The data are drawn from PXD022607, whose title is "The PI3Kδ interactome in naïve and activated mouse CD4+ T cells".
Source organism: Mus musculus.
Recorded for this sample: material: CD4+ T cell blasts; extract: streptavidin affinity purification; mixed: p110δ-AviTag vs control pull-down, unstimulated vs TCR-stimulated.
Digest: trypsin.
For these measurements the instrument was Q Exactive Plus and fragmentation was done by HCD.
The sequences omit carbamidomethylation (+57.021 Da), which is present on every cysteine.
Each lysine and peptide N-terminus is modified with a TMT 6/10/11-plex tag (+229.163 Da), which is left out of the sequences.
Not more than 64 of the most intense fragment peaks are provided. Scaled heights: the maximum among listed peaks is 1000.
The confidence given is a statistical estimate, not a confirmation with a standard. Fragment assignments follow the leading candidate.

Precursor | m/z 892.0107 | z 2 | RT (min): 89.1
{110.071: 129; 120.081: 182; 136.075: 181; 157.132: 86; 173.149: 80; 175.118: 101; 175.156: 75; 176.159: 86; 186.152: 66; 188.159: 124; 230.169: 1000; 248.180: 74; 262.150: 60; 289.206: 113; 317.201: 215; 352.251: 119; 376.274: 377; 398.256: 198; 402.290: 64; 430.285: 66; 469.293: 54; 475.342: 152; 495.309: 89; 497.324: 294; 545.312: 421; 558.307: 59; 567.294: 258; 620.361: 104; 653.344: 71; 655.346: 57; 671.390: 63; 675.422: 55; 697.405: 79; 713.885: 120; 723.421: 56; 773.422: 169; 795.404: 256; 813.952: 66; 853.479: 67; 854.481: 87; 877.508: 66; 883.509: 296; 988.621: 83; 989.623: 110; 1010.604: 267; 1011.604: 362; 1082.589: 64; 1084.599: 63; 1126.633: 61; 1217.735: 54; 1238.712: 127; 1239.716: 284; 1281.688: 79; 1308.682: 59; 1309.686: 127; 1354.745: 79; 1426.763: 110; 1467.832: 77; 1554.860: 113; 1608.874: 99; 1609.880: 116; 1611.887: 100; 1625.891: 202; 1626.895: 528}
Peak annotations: 376.27 (y_1 +K) | 475.34 (y_2 +V) | 697.41 (y_4 +AE(+21.98)) | 1010.60 (y_7 +SII) | 1238.71 (y_9 +LD) | 317.20 (b_1 +S) | 430.29 (b_2 +L) | 545.31 (b_3 +D) | 773.42 (b_5 +LD) | 1308.68 (b_10) | 289.21 (a_1) | 402.29 (a_2) | 230.17 (whole tag)
Best candidate: SLDLDSIIAEVK and a sodium ion in place of a proton (+21.982 Da), position not fixed by the fragments
Estimated confidence: 0.90
Precursor neutral mass: 1782.007 Da